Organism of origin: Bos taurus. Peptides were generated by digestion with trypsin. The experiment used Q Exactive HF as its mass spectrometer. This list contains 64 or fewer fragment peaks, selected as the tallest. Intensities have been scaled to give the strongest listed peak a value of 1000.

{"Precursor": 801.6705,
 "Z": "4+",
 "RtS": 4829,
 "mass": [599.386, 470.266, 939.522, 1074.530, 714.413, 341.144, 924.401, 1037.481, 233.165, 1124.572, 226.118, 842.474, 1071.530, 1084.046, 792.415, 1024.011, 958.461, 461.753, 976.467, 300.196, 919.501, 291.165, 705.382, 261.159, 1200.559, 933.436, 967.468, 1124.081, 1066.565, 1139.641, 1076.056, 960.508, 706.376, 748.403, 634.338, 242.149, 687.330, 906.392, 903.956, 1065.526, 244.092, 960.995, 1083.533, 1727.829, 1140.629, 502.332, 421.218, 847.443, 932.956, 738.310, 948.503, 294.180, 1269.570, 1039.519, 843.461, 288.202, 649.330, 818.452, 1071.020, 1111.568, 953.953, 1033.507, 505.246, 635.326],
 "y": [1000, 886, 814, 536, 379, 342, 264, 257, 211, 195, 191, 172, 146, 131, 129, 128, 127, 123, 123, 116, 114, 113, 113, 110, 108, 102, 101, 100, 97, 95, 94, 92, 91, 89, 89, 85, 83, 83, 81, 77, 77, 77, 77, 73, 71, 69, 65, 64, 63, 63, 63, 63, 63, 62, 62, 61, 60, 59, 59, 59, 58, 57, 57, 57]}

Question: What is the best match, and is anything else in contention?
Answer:
1. LQDEHDSVLYSIVDLHSITVPQDPTILR, 0.99

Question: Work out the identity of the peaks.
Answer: y5+ = 599.39 | y8++ = 470.27 | y8+ = 939.52 | b19-H2O++ = 1074.53 | y6+ = 714.41 | internal PQD = 341.14 | b8+ = 924.40 | b9+ = 1037.48 | b20-NH3++ = 1124.57 | internal PQ = 226.12 | y7+ = 842.47 | b18-H2O++ = 1024.01 | y8-NH3++ = 461.75 | b17++ = 976.47 | y5++ = 300.20 | b10+ = 1200.56 | b17-H2O++ = 967.47 | y10+ = 1139.64 | b2+ = 242.15 | b8-H2O+ = 906.39 | internal QD = 244.09 | b19++ = 1083.53 | b15+ = 1727.83 | y20++ = 1140.63 | y4+ = 502.33 | b16++ = 932.96 | b6+ = 738.31 | b11-H2O+ = 1269.57 | y2+ = 288.20

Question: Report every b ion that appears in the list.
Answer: b2, b6, b8, b9, b10, b15, b16, b17 and b19.

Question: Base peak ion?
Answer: The ion y5+ accounts for m/z 599.386: the last 5 residues (PTILR), charge 1+.

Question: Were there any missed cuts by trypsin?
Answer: Count: 0.

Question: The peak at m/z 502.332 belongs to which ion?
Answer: m/z 502.332 is due to y4+, that is, the last 4 residues (TILR), charge 1+.